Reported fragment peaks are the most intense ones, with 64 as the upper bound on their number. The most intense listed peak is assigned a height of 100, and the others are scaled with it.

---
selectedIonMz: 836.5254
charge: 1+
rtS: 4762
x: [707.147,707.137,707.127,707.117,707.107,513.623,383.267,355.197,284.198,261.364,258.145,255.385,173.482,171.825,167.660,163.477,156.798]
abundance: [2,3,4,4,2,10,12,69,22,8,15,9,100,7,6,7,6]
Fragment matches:
- 258.145: y_3
- 355.197: y_4
- 284.198: b_3
- 383.267: b_4
Best candidate: GLLVVPPAA (99%)
Modified residues: none; Monoisotopic mass: 835.5167 Da; Error: +1.7 ppm; Backbone bonds with an ion: 4 of 8; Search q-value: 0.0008; Protein match: Beta-3 adrenergic receptor (ADRB3, P13945); Location: 87-95; Taxon: Homo sapiens; Neutral mass: 835.518 Da; Order not shown by the fragments: G1-L3, P7-A9

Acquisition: The biological material was derived from Homo sapiens. Sample conditions: run type: fraction series; strain: SK-N-MC expressing HLA-A*02:01; material: cells; health: Ewing sarcoma; treatment: untreated; extract: HLA class I peptides (bb7.2 immunoprecipitation); fraction: 1. No protease was added before measurement. The data come from Orbitrap Fusion.